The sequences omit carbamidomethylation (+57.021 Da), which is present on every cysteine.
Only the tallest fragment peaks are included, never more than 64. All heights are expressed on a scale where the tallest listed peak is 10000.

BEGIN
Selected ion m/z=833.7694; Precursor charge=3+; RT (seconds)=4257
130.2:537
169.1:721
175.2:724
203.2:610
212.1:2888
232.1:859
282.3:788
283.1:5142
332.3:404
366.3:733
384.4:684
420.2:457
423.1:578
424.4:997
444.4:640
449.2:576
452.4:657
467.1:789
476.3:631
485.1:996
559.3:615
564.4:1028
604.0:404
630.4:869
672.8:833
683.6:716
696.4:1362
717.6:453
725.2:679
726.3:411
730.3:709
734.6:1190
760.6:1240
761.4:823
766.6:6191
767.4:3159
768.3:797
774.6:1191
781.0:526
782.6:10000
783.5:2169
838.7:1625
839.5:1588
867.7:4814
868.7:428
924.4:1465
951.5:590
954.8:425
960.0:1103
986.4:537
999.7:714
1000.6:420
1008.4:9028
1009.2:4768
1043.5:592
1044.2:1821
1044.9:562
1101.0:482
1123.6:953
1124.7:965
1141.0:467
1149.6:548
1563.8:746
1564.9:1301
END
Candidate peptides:
1) TTPNAPALGLPTGNAGDLAHADLVGR [very strong, 99%]
Theoretical neutral mass: 2498.2877 Da; Precursor error: -0.6 ppm; Intensity explained: 54%; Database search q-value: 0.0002; Protein match: cysteine desulfurase (KEC54_06695, A0AAX3WM19); Protein positions: 2-27; Protein's organism: Methylorubrum extorquens
Interpreted peaks: 782.6 y16 2+; 1008.4 y21 2+; 766.6 y24 3+ or b8; 867.7 y18 2+; 838.7 y8 or y17 2+; 924.4 y19 2+; 696.4 y22 3+; 760.6 y24-H2O 3+; 960.0 y20 2+; 564.4 b6-H2O; 485.1 b5; 1123.6 y11; 630.4 y6; 232.1 y2; 672.8 y21 3+; 282.3 b3-H2O; 1563.8 y16; 683.6 y14 2+; 444.4 y4; 476.3 y9 2+; 559.3 y5; 203.2 b2; 1043.5 y22 2+; 951.5 y9; 1101.0 y23 2+; 717.6 b16 2+

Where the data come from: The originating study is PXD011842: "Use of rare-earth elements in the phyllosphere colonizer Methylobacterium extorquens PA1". The sample derives from Methylorubrum extorquens PA1. Sample details: strain: PA1; material: bacterial cells. The enzyme used for digestion was trypsin. Acquired on Orbitrap Fusion with HCD. Fragments were measured at unit resolution, so match them within 0.5 m/z.